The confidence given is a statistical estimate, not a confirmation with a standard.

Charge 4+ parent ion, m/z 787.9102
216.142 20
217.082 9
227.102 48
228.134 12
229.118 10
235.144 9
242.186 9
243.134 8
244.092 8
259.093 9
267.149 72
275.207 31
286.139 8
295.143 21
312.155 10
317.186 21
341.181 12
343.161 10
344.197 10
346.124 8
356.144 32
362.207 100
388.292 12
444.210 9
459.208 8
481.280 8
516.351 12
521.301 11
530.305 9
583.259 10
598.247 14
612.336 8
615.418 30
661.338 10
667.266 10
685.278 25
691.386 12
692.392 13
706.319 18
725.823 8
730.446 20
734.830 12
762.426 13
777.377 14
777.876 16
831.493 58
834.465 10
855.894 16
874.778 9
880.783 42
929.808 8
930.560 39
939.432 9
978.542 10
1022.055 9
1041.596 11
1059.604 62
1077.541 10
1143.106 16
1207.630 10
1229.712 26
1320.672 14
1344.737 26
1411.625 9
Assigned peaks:
y2: 275.21
y3: 388.29
y4: 516.35
y5: 615.42
y6: 730.45
y7: 831.49
y8: 930.56
y9: 1059.60
y9(2+): 530.31
y11: 1229.71
y12: 1344.74
y18(2+): 978.54
y19(2+): 1022.06
y22(2+): 1143.11
y23(2+): 1207.63
y25(2+): 1320.67
y25(3+): 880.78
y26(3+): 929.81
b3: 362.21
y9-H2O: 1041.60
y9-H2O(2+): 521.30
b3-H2O: 344.20
int TD: 217.08
int PE: 227.10
int VQ: 228.13
int ID: 229.12
int IK: 242.19
int IE: 243.13
int EGG: 244.09
int EE: 259.09
int FF-CO: 267.15
int IDG: 286.14
int FF: 295.14
int PDK: 341.18
int DVQ: 343.16
int PEE: 356.14
int TDVQ: 444.21
int PEEGGQ: 598.25
int PDKGTI: 612.34
Best match: TLFFPEEGGQSPDKGTIDGIEVTDVQIKK - almost certain
PTMs: none; Elemental formula: C140H222N34O48; Theoretical neutral mass: 3147.5976 Da; Share of listed intensity explained: 74%; Cleavages seen: 16 of 28; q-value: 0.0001

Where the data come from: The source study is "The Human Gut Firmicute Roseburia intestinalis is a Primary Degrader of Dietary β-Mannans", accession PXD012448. The sample was taken from Roseburia intestinalis L1-82. Experimental condition: strain: L1-82; genome: PRJNA30005; medium: YCFA with 0.5% glucose; time: mid-exponential phase. enzyme=trypsin. Acquisition: HCD on Q Exactive.